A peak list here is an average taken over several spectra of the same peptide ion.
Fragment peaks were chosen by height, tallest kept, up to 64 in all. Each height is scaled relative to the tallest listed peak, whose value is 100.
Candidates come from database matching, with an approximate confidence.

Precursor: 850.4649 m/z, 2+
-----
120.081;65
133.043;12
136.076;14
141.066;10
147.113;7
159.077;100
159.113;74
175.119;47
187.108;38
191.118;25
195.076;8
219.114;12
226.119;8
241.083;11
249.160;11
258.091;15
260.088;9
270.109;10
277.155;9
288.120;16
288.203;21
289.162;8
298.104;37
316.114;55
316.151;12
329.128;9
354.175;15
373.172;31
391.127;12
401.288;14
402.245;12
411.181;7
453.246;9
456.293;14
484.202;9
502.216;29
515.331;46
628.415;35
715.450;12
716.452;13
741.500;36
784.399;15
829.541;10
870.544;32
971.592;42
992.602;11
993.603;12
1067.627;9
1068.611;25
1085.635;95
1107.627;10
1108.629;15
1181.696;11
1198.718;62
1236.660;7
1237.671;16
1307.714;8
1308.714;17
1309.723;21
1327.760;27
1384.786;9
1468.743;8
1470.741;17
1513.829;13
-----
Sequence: SVE(+57.02)ELNTELLNLLR, 0.75; alternatively SVEE(+57.02)LNTELLNLLR, 0.20
Too few site-determining ions to place the modification firmly.
Protein match: Large ribosomal subunit protein uL29 (rpmC, P0A7M6)
Residues: 10-23
Annotated peaks under the best match:
-----
120.081;65 <unassigned>
133.043;12 <unassigned>
136.076;14 <unassigned>
141.066;10 <unassigned>
147.113;7 <unassigned>
159.077;100 <unassigned>
159.113;74 <a2>
175.119;47 <y1>
187.108;38 <b2>
191.118;25 <unassigned>
195.076;8 <unassigned>
219.114;12 <unassigned>
226.119;8 <unassigned>
241.083;11 <unassigned>
249.160;11 <unassigned>
258.091;15 <unassigned>
260.088;9 <unassigned>
270.109;10 <unassigned>
277.155;9 <unassigned>
288.120;16 <E(+57.02)E-28 internal>
288.203;21 <y2>
289.162;8 <unassigned>
298.104;37 <E(+57.02)E-18 internal>
316.114;55 <E(+57.02)E internal>
316.151;12 <unassigned>
329.128;9 <unassigned>
354.175;15 <unassigned>
373.172;31 <b3>
391.127;12 <unassigned>
401.288;14 <y3>
402.245;12 <unassigned>
411.181;7 <unassigned>
453.246;9 <unassigned>
456.293;14 <unassigned>
484.202;9 <b4-18>
502.216;29 <b4>
515.331;46 <y4>
628.415;35 <y5>
715.450;12 <unassigned>
716.452;13 <unassigned>
741.500;36 <y6>
784.399;15 <unassigned>
829.541;10 <unassigned>
870.544;32 <y7>
971.592;42 <y8>
992.602;11 <unassigned>
993.603;12 <unassigned>
1067.627;9 <y9-18>
1068.611;25 <y9-17>
1085.635;95 <y9>
1107.627;10 <unassigned>
1108.629;15 <unassigned>
1181.696;11 <y10-17>
1198.718;62 <y10>
1236.660;7 <unassigned>
1237.671;16 <unassigned>
1307.714;8 <unassigned>
1308.714;17 <unassigned>
1309.723;21 <unassigned>
1327.760;27 <y11>
1384.786;9 <unassigned>
1468.743;8 <unassigned>
1470.741;17 <unassigned>
1513.829;13 <y12>
-----

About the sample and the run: The origin of the sample is Escherichia coli. The technique used to fragment the peptides was HCD.